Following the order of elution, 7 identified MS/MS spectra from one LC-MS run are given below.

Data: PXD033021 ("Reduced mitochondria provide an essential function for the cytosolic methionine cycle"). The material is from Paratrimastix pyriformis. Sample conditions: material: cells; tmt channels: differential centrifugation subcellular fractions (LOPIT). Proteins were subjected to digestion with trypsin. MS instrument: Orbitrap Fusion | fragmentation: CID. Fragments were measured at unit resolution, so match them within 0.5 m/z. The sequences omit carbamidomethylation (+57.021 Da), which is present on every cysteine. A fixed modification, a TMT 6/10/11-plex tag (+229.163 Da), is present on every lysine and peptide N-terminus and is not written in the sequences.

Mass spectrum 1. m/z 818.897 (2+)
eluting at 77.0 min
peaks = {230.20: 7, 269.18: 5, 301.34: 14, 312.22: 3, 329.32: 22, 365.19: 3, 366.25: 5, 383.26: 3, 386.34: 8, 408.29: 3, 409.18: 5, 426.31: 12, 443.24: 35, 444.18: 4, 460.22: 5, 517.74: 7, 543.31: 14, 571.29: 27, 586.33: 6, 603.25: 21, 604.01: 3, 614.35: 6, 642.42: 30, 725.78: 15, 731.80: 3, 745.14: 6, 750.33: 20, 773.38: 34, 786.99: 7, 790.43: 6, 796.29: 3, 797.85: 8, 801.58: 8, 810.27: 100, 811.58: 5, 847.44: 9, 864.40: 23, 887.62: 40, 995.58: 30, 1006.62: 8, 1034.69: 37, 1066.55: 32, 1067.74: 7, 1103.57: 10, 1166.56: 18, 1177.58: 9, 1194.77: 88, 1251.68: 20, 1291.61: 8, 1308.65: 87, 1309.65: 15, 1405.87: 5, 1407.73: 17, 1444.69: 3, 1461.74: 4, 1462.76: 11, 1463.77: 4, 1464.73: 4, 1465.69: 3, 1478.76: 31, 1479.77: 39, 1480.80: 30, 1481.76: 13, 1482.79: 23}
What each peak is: 603.25 -> y5, 750.33 -> y6, 864.40 -> y7, 995.58 -> y8, 1066.55 -> y9, 1251.68 -> y11, 1308.65 -> y12, 329.32 -> b1, 386.34 -> b2, 571.29 -> b4, 642.42 -> b5, 773.38 -> b6, 887.62 -> b7, 1034.69 -> b8, 1291.61 -> b10, 1405.87 -> b11, 1462.76 -> b12, 586.33 -> y5-NH3, 847.44 -> y7-NH3, 1444.69 -> b12-H2O, 301.34 -> a1, 543.31 -> a4, 614.35 -> a5, 1006.62 -> a8, 1166.56 -> a9, 426.31 -> y4-NH3 or b3-NH3, 443.24 -> y4 or b3, 1177.58 -> b9-NH3 or y10-NH3, 1194.77 -> y10 or b9, 810.27 -> parent-H2O++, 1067.74 -> y9 iso1, 1309.65 -> y12 iso1, 1463.77 -> b12 iso1
Matches:
#1 VGGQAMNFCPNGR	99%
PTMs: only the fixed ones | Protein: Cathepsin D (PAPYR_3404, A0ABQ8US88) | Position in protein: 1541-1553 | Order not shown by the fragments: G3-Q4, C9-P10

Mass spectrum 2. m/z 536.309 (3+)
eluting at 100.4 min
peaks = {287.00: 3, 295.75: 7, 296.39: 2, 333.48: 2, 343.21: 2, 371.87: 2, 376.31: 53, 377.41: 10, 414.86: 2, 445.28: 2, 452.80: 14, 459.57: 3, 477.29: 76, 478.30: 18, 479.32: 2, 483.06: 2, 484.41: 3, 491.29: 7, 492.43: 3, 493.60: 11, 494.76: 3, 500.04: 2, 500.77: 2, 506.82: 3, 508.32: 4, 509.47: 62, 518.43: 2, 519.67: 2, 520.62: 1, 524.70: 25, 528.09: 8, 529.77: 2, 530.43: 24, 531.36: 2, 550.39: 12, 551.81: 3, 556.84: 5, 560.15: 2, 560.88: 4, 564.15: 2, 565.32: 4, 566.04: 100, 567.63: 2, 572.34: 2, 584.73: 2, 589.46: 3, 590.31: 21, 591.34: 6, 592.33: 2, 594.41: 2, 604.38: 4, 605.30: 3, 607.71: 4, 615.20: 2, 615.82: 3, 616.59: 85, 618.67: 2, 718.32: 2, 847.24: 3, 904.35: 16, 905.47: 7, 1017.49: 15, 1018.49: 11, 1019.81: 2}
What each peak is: 376.31 -> y1, 477.29 -> y2, 590.31 -> y3, 847.24 -> b5, 904.35 -> b6, 452.80 -> b6++, 1017.49 -> b7, 509.47 -> b7++, 566.04 -> b8++, 616.59 -> b9++, 550.39 -> y8-H2O++, 556.84 -> b8-H2O++, 530.43 -> parent-H2O+++, 377.41 -> y1 iso1, 478.30 -> y2 iso1, 591.34 -> y3 iso1, 905.47 -> b6 iso1
Matches:
#1 EMVEEGLITK	99%
PTMs: only the fixed ones | Order not shown by the fragments: E1-E5

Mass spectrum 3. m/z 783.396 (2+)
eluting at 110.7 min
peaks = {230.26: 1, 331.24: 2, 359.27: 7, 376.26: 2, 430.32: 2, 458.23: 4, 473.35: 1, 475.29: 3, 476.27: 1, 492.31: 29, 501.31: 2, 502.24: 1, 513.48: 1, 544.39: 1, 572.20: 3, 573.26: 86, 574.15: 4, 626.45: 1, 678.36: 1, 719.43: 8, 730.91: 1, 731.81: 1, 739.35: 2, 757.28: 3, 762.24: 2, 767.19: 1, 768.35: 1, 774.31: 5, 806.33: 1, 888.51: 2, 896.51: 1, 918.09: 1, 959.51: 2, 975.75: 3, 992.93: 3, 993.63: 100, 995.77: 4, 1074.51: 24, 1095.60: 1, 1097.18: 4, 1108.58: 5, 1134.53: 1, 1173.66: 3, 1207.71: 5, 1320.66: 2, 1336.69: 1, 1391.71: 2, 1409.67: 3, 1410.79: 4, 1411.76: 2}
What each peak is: 492.31 -> y4, 993.63 -> y9, 1108.58 -> y10, 1207.71 -> y11, 359.27 -> b1, 458.23 -> b2, 573.26 -> b3, 888.51 -> b6, 959.51 -> b7, 1074.51 -> b8, 1173.66 -> b9, 1320.66 -> b10, 1391.71 -> b11, 376.26 -> y3-NH3, 475.29 -> y4-NH3, 331.24 -> a1, 430.32 -> a2, 476.27 -> y4-NH3 iso1, 574.15 -> b3 iso1
Matches:
#1 EVDPSMADVFAR	99%
PTMs: only the fixed ones | Protein: Viral life cyclerelated protein (PAPYR_4930, A0ABQ8UIS8) | Position in protein: 440-451 | Order not shown by the fragments: P4-M6

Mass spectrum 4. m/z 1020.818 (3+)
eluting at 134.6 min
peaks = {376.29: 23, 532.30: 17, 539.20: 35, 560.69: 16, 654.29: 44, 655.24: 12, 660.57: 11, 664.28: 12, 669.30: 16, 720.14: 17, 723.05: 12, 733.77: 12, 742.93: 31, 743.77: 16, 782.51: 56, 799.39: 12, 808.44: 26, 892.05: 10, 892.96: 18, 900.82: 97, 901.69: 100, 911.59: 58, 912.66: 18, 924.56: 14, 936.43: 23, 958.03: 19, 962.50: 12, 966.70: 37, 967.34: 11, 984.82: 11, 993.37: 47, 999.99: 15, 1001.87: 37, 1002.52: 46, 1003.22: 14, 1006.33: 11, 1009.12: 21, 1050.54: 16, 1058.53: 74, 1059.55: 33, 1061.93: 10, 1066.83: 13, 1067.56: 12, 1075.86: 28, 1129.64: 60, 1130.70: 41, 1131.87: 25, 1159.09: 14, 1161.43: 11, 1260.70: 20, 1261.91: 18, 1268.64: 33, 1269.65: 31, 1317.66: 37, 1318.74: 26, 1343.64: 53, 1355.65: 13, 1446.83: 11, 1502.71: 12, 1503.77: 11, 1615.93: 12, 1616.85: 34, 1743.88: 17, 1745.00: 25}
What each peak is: 376.29 -> y1, 539.20 -> y2, 654.29 -> y3, 782.51 -> y4, 911.59 -> y5, 1058.53 -> y6, 1129.64 -> y7, 1260.70 -> y8, 1317.66 -> y9, 962.50 -> y14++, 1006.33 -> y15++, 532.30 -> b3, 936.43 -> b7, 1050.54 -> b8, 1268.64 -> b10, 1355.65 -> b11, 1502.71 -> b12, 1615.93 -> b13, 808.44 -> b13++, 1743.88 -> b14, 900.82 -> b15++, 966.70 -> b16++, 1001.87 -> b17++, 1075.86 -> b18++, 669.30 -> b11-H2O++, 742.93 -> b12-H2O++, 799.39 -> b13-H2O++, 892.05 -> b15-H2O++, 655.24 -> y3 iso1, 912.66 -> y5 iso1, 1059.55 -> y6 iso1, 1130.70 -> y7 iso1, 1269.65 -> b10 iso1, 1318.74 -> y9 iso1, 1503.77 -> b12 iso1
Matches:
#1 SSQSTDTNSMSFLQGMAFEQDYK	99%
PTMs: only the fixed ones | Protein: TmcB/TmcC TPR repeats domain-containing protein (PAPYR_1365, A0ABQ8UZF1) | Position in protein: 624-646 | Order not shown by the fragments: S1-Q3, S4-T7

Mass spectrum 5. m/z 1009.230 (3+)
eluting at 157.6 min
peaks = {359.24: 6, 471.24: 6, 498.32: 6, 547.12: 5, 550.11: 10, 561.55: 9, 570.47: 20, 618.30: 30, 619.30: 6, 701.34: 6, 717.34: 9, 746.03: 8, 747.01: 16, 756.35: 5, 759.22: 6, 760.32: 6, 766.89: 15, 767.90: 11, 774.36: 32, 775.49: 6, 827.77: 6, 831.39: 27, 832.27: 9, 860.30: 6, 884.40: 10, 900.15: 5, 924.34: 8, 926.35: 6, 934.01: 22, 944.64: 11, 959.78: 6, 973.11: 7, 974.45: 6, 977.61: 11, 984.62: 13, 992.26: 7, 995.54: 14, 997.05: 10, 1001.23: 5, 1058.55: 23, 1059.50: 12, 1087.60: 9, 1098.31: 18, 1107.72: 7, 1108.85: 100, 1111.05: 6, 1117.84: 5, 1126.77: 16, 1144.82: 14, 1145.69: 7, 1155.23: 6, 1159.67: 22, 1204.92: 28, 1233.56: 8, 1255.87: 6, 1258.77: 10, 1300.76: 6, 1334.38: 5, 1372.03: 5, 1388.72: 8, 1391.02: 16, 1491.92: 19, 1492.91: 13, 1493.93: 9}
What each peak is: 359.24 -> y3, 561.55 -> y5, 618.30 -> y6, 717.34 -> y7, 774.36 -> y8, 831.39 -> y9, 944.64 -> y10, 1058.55 -> y12, 1159.67 -> y13, 1258.77 -> y14, 959.78 -> y21++, 1144.82 -> y25++, 471.24 -> b3, 570.47 -> b4, 995.54 -> b9, 1108.85 -> b10, 1491.92 -> b15, 884.40 -> b17++, 934.01 -> b18++, 1098.31 -> b22++, 1126.77 -> b23++, 1155.23 -> b24++, 1204.92 -> b25++, 1233.56 -> b26++, 1334.38 -> b28++, 1391.02 -> b29++, 977.61 -> b9-H2O, 1117.84 -> b23-H2O++, 984.62 -> b19++ or y11-NH3, 619.30 -> y6 iso1, 775.49 -> y8 iso1, 1059.50 -> y12 iso1, 1492.91 -> b15 iso1
Matches:
#1 AVAVPADAALPTGGAYLVTGGLGGVGMAIAR	99%
PTMs: only the fixed ones | Protein: Narbonolide/10-deoxymethynolide synthase PikA1 (PAPYR_8948, A0ABQ8U9J5) | Position in protein: 2470-2500 | Order not shown by the fragments: A1-A3, P5-A6, D7-A9, P11-A15, Y16-L17, M27-A28, A30-R31

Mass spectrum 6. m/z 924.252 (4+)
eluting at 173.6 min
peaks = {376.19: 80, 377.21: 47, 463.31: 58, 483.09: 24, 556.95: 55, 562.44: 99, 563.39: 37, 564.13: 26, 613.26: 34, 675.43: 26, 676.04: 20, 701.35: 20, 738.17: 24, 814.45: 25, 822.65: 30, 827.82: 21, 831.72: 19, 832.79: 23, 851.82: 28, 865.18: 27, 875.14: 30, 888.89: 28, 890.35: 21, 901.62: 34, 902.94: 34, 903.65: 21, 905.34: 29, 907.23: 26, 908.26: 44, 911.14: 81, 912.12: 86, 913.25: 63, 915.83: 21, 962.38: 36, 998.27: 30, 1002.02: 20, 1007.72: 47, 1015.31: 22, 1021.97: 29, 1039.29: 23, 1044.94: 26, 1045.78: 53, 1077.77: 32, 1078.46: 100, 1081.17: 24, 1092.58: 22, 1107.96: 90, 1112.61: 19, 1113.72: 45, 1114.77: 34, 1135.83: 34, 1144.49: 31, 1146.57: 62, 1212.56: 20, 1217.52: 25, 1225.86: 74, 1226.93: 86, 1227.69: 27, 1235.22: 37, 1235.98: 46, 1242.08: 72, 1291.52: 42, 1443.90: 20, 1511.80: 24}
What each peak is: 376.19 -> y1, 463.31 -> y2, 562.44 -> y3, 675.43 -> y4, 1113.72 -> y7, 1212.56 -> y8, 827.82 -> y12++, 1235.22 -> y20++, 701.35 -> b5, 1112.61 -> b9, 1225.86 -> b10, 911.14 -> b16++, 1078.46 -> b19++, 1242.08 -> b22++, 1291.52 -> b23++, 563.39 -> y3 iso1, 1114.77 -> y7 iso1
Matches:
#1 GTIAENSPIIPVSAQLGYNIDVVCDYIVSK	90%
PTMs: only the fixed ones | Protein: protein-synthesizing GTPase (PAPYR_2584, A0ABQ8UPN2) | Position in protein: 243-272 | Order not shown by the fragments: G1-E5, N6-I9, P11-L16, G17-Y18, I20-V22, C24-Y26

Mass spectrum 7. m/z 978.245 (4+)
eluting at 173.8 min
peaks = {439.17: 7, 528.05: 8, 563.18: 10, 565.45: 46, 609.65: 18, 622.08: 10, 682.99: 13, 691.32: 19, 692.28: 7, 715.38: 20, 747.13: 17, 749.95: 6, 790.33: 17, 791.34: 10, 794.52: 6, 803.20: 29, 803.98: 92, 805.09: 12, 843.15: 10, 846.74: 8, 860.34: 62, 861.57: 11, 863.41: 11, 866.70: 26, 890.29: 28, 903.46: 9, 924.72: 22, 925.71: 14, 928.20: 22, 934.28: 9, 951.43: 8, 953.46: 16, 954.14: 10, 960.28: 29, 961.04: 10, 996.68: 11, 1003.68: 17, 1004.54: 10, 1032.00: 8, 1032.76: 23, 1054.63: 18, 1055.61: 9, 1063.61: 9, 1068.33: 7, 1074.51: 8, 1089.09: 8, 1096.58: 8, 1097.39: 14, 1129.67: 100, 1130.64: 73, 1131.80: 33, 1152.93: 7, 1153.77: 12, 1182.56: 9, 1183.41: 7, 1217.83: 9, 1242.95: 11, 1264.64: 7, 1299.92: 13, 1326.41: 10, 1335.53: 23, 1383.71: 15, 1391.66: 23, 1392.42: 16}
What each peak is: 563.18 -> y4, 691.32 -> y5, 790.33 -> y6, 903.46 -> y7, 1129.67 -> y9, 565.45 -> y9++, 622.08 -> y10++, 953.46 -> y16++, 996.68 -> y17++, 1032.00 -> y18++, 1096.58 -> y19++, 1152.93 -> y20++, 715.38 -> b5, 1054.63 -> b8, 1217.83 -> b9, 860.34 -> b13++, 1003.68 -> b16++, 1264.64 -> y22-H2O++, 794.52 -> b6-H2O, 692.28 -> y5 iso1, 791.34 -> y6 iso1, 1055.61 -> b8 iso1, 1130.64 -> y9 iso1
Matches:
#1 GTAQQPEIYFQLLEASNNEYAALPEIVQEQMR	90%
PTMs: only the fixed ones | Order not shown by the fragments: G1-Q5, P6-I8, F10-L12, N17-A22, P24-E25, E29-R32